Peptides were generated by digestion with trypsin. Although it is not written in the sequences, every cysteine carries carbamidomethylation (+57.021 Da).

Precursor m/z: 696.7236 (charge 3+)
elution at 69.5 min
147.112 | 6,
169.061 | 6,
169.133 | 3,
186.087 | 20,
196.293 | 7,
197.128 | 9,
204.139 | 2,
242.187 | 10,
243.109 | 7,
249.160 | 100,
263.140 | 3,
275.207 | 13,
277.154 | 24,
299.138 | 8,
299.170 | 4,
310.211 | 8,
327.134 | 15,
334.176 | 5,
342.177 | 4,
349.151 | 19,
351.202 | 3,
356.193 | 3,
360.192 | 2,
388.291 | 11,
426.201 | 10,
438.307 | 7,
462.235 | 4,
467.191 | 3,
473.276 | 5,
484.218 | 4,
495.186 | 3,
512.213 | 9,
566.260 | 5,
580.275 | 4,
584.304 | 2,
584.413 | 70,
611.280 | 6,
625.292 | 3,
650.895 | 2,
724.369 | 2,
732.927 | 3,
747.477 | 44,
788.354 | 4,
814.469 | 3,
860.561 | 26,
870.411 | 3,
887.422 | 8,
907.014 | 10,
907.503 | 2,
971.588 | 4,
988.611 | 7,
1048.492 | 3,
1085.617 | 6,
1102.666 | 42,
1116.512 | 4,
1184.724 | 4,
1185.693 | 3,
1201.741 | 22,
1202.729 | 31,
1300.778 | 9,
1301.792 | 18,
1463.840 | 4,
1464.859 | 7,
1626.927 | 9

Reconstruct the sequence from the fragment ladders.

A neutral mass of 2087.149 Da follows from the precursor at m/z 696.7236 with charge 3+.

The y ions, taken from the C-terminus, build up from water plus a proton (19.018):
y1 147.112: +128.094 = K
y2 275.207: +128.095 = K
y3 388.291: +113.084 = L/I
y5 584.413: +196.122 = a gap that could be P + V
y6 747.477: +163.064 = Y
y7 860.561: +113.084 = L/I
y8 988.611: +128.050 = Q
y9 1102.666: +114.055 = N
y10 1201.741: +99.075 = V
y 1626.927: +425.186 = a gap, left open
End of the y ladder to MH+: 461.23 = a gap, left open

b series from the N-terminal end, starting value H+ (1.007):
b2 277.154: +276.147 = a gap that could be L/I + Y
b3 334.176: +57.022 = G
b4 462.235: +128.059 = Q
b5 625.292: +163.057 = Y
b6 788.354: +163.062 = Y
b7 887.422: +99.068 = V

Result: [276.147 Da]GQYYVVNQLY[196.122 Da]LKK, incomplete where a mass is shown. Any L could be I.

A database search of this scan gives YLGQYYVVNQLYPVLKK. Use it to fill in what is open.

- YL: calculated 276.147, observed 276.147
- PV: calculated 196.121, observed 196.122
Whole peptide: calculated 2087.146 Da, measured 2087.149.

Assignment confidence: high
Fragment annotation:
a2	249.16
y5	584.41
y6	747.48
y9	1102.67
y7	860.56
b2	277.15
y10	1201.74
int(GQ)	186.09
int(GQY)	349.15
int(YY)	327.13
y2	275.21
y3	388.29
int(YYV)	426.20
int(LK)	242.19
int(GQYY)	512.21
y13	1626.93
y11	1300.78
int(PV)	197.13
int(PVL)	310.21
b7	887.42
int(YY-CO)	299.14
int(PVLK)	438.31
y8	988.61
int(NQ)	243.11
y9-NH3	1085.62
y1	147.11
int(LYPV)	473.28
b3	334.18
int(LGQ)	299.17
int(VNQ)	342.18
b6	788.35
y8-NH3	971.59
y12	1463.84
b4	462.24
y10-NH3	1184.72
b5	625.29
int(PV-CO)	169.13
b7-NH3	870.41
int(YV)	263.14
int(NQL)	356.19
int(YPV)	360.19
y11++	650.90